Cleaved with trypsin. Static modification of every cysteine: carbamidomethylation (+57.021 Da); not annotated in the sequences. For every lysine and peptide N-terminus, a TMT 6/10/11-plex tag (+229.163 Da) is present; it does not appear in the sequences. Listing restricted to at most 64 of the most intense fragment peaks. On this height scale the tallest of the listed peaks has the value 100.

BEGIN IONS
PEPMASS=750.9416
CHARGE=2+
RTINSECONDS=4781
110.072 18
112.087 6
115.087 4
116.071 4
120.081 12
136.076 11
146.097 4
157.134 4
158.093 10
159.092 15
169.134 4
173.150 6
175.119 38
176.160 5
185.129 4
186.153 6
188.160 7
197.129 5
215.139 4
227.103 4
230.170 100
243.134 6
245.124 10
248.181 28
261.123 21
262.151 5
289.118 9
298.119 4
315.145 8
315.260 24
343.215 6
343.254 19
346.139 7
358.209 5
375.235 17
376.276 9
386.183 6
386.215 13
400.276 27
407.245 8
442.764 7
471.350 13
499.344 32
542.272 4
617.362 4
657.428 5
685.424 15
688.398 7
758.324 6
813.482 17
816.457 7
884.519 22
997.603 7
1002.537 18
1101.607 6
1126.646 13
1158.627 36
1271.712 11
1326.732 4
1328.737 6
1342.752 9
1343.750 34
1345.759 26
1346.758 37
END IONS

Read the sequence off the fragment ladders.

The neutral mass is 1499.869 Da for the 2+ precursor at m/z 750.9416.

y series, reading in from the C-terminus, initial value water plus a proton (19.018):
y1 175.119: +156.101 = R
y2 262.151: +87.032 = S
y3 375.235: +113.084 = L/I
y5 617.362: +242.127 = possibly E + L/I (order not shown)
y6 688.398: +71.036 = A
y7 816.457: +128.059 = Q
y8 1002.537: +186.080 = W
y9 1101.607: +99.070 = V
y10 1158.627: +57.020 = G
From the final y ion to the whole peptide (MH+): 342.25 = L/I with the terminal +229.16

Take a proton (1.007) as the start and read the b series from the N-terminus:
b1 343.254: +342.247 = L/I with the terminal +229.16
b2 400.276: +57.022 = G
b3 499.344: +99.068 = V
b4 685.424: +186.080 = W
b5 813.482: +128.058 = Q
b6 884.519: +71.037 = A
b7 997.603: +113.084 = L/I
b8 1126.646: +129.043 = E
Final b -> MH+ less water: 356.22 = an unassigned stretch

The peptide comes out as IGVWQALELSR, calculated mass 1499.866 Da. The ladders do not distinguish L from I.

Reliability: 0.99
Matched peaks: 230.170 (intact tag) | 175.119 (y1) | 1158.627 (y10) | 499.344 (b3) | 400.276 (b2) | 315.260 (a1) | 884.519 (b6) | 343.254 (b1) | 1002.537 (y8) | 375.235 (y3) | 813.482 (b5) | 159.092 (imm W) | 685.424 (b4) | 471.350 (a3) | 1126.646 (b8) | 158.093 (y1-NH3) | 245.124 (y2-NH3) | 315.145 (internal WQ) | 997.603 (b7) | 816.457 (y7) | 688.398 (y6) | 243.134 (internal LE) | 1101.607 (y9) | 112.087 (imm R-NH3) | 386.183 (internal WQA) | 358.209 (y3-NH3) | 657.428 (a4) | 262.151 (y2) | 157.134 (internal AL-CO) | 215.139 (internal LE-CO) | 185.129 (internal AL) | 617.362 (y5)